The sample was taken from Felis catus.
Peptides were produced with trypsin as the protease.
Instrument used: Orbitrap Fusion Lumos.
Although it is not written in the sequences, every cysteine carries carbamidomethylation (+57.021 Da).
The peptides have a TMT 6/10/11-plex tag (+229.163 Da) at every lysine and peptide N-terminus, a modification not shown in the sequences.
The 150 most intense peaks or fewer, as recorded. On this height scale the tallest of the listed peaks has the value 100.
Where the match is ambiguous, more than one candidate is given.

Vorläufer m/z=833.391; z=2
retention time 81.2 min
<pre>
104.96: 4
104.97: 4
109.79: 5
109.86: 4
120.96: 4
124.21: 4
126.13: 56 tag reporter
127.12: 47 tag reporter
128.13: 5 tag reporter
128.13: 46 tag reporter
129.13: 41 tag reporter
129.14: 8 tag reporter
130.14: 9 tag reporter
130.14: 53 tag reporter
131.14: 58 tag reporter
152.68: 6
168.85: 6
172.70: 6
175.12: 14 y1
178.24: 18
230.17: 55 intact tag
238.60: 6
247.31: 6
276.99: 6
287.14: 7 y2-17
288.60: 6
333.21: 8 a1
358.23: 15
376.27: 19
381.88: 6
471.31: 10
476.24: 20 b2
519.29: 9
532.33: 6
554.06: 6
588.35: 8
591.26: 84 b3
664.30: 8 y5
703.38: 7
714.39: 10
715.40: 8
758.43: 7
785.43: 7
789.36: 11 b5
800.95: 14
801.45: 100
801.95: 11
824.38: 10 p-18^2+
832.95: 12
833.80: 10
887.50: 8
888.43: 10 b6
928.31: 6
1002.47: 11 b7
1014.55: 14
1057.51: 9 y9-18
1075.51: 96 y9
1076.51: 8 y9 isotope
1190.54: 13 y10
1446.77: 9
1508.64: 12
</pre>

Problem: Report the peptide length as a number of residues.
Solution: The peptide has 12 residues.

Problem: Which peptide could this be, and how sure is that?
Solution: MDDPTVNWSSER - secure, 99%

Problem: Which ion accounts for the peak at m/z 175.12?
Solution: At m/z 175.12: y1, corresponding to the last residue (R), charge 1+.